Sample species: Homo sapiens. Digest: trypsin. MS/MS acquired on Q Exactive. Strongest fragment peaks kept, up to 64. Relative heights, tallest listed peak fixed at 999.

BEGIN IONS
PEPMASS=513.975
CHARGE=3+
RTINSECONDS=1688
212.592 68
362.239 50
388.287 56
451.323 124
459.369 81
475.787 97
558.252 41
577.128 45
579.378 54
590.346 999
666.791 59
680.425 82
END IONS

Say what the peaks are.
- b3, 590.346
- y1, 451.323
- y5^2+, 475.787
- y3, 680.425
- y2, 579.378
- b1, 362.239

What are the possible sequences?
1. (tmtpro)-GIDNRTQK(tmtpro) (confidence 99%)